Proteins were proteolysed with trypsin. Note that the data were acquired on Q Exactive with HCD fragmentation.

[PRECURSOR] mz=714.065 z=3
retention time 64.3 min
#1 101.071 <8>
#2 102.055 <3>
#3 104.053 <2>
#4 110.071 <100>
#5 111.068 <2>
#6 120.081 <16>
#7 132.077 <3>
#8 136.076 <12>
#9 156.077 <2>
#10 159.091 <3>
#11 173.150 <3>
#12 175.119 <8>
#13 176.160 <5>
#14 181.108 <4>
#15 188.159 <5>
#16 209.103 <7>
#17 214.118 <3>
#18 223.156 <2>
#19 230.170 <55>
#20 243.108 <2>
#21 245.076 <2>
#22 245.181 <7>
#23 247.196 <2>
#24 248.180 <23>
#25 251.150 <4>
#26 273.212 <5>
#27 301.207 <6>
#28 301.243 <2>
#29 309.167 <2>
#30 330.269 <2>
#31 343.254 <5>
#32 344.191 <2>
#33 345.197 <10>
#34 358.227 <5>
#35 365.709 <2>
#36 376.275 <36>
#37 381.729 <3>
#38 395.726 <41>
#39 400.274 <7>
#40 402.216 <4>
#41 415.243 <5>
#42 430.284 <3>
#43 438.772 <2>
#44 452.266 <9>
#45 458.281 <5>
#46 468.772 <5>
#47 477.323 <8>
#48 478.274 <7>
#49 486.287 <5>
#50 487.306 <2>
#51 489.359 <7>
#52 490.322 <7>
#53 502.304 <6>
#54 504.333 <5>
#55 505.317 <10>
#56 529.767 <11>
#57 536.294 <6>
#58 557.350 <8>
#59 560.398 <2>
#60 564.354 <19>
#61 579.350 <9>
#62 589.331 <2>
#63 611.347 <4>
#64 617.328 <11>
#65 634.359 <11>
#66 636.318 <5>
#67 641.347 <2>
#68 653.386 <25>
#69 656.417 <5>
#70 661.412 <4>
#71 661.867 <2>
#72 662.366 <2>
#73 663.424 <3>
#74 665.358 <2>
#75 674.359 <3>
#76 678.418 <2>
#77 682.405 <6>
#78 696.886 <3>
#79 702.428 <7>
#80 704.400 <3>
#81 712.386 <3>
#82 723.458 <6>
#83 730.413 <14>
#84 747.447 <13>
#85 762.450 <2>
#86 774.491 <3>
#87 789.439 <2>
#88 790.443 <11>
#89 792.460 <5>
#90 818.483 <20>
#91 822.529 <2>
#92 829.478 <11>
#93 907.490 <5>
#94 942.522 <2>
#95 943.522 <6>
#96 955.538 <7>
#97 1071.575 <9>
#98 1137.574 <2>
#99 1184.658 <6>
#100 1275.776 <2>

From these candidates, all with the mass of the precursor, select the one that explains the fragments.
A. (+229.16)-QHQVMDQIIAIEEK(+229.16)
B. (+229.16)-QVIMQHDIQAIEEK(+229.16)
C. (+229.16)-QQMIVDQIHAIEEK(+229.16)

C. Matching b and y ions: 7 for A, 8 for B and 13 for C.

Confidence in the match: 0.99
Annotation: 376.275 is y1; 505.317 is y2; 634.359 is y3; 747.447 is y4; 818.483 is y5; 955.538 is y6; 478.274 is y6^2+; 358.227 is b1; 486.287 is b2; 617.328 is b3; 730.413 is b4; 829.478 is b5; 661.867 is b9^2+; 487.306 is y2-18; 309.167 is y3-17^2+; 365.709 is y4-17^2+; 696.886 is y10-18^2+; 589.331 is a3; 101.071 is imm Q; 102.055 is imm E; 104.053 is imm M; 110.071 is imm H; 230.170 is tag ion; 662.366 is b9^2+ isotope
Another precursor seems to contribute: (+229.16)-LFYHIVETDEVSTK(+229.16) [z=3] - 477.323 is y2; 490.322 is b2; 564.354 is y3; 653.386 is b3; 663.424 is y4; 790.443 is b4; 907.490 is y6